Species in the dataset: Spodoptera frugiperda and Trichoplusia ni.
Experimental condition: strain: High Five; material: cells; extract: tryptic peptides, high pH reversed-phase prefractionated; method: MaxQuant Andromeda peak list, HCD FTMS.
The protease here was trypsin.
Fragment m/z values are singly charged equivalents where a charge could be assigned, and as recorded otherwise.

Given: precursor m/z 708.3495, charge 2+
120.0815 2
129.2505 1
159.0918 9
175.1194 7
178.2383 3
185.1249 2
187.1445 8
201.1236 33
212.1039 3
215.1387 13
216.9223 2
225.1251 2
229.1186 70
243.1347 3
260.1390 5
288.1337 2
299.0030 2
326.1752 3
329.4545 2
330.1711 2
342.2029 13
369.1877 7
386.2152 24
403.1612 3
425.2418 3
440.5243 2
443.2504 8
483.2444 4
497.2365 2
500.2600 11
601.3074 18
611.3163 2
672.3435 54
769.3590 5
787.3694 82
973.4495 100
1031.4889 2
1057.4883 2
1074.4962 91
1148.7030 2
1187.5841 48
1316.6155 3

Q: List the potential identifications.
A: {"VELTWDATNPNR": "99%"}

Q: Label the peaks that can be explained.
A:
immonium W 159.0918
y1 175.1194
internal-LT-CO 187.1445
a2 201.1236
internal-NP 212.1039
internal-LT 215.1387
internal-EL-H2O 225.1251
b2 229.1186
internal-EL 243.1347
internal-TW-CO 260.1390
internal-TW 288.1337
b3 342.2029
y3-NH3 369.1877
y3 386.2152
internal-TWD 403.1612
b4-H2O 425.2418
b4 443.2504
y4 500.2600
y5 601.3074
b5-H2O 611.3163
y6 672.3435
y7-H2O 769.3590
y7 787.3694
y8 973.4495
y9 1074.4962
y10 1187.5841
y11 1316.6155

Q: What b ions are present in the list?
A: b2, b3 and b4.

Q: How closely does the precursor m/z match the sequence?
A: Theoretical m/z = 708.3493, thus error = +0.3 ppm.

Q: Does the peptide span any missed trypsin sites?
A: No missed cleavages.